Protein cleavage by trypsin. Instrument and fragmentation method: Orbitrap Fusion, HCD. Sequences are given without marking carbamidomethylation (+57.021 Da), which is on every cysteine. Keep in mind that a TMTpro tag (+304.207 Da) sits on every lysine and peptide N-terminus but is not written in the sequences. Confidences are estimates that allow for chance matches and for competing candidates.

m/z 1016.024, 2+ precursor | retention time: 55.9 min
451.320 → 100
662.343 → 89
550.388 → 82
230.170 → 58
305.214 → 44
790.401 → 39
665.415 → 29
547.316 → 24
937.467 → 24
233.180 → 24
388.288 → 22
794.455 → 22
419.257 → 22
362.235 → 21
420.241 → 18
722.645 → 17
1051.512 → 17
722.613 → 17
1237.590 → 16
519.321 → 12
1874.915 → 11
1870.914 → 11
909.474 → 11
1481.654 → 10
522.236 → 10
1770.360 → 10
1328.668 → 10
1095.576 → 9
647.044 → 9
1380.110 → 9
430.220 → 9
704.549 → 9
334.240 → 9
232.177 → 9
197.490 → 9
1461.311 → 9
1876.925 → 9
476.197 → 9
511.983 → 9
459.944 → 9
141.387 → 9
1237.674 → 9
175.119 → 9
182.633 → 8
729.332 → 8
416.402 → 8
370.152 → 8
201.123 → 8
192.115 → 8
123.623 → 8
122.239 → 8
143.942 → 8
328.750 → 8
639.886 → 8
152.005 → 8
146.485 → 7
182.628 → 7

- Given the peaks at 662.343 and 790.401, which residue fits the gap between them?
  Peak-to-peak difference 128.058; matches glutamine (Q), residue mass 128.059.

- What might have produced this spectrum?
  1. GGQDQFNWEDVK	99%

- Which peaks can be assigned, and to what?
  y1 at 451.320, y2 at 550.388, y3 at 665.415, y4 at 794.455, b1 at 362.235, b2 at 419.257, b3 at 547.316, b4 at 662.343, b5 at 790.401, b6 at 937.467, b7 at 1051.512, b8 at 1237.590, b10 at 1481.654, a1 at 334.240, a3 at 519.321, a6 at 909.474, tag ion at 305.214

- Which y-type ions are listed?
  y1, y2, y3 and y4.